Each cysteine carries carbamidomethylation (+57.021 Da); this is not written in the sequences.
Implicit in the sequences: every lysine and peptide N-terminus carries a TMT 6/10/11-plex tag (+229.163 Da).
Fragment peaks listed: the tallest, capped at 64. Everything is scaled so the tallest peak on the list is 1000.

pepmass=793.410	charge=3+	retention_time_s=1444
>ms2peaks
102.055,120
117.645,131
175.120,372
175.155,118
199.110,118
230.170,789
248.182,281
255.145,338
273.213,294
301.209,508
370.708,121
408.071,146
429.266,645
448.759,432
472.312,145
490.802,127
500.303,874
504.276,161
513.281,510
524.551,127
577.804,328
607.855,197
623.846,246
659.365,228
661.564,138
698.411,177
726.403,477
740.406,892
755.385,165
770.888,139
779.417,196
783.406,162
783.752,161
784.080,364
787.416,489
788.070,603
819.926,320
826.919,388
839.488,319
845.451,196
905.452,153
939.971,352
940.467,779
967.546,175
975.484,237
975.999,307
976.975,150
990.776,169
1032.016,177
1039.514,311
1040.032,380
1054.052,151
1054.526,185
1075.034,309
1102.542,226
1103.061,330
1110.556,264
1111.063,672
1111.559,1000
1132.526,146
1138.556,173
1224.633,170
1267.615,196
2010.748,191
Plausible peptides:
#1 AQAPELQQEEERPGAVGSPR, probability 0.99
Matched intensity: 55%
Species: Mus musculus
Peak assignments: y1 at 175.120 | y8 at 740.406 | y8^2 at 370.708 | y9^2 at 448.759 | y10^2 at 513.281 | y11^2 at 577.804 | y15^2 at 826.919 | y17^2 at 939.971 | y18^2 at 975.484 | y19^2 at 1039.514 | b1 at 301.209 | b2 at 429.266 | b3 at 500.303 | b5 at 726.403 | b6 at 839.488 | b7 at 967.546 | b9 at 1224.633 | b12^2 at 819.926 | b18^2 at 1054.052 | y2-NH3 at 255.145 | y10-H2O^2 at 504.276 | a1 at 273.213 | a3 at 472.312 | a5 at 698.411 | precursor-H2O^3 at 787.416 | immonium E at 102.055 | whole tag at 230.170 | y17^2 iso1 at 940.467

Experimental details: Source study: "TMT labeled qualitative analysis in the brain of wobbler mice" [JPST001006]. This sample is of Mus musculus origin. Sample details: material: brain; tmt mix: wobbler and wild type; fraction: 12. Digest: trypsin. Instrument = Q Exactive.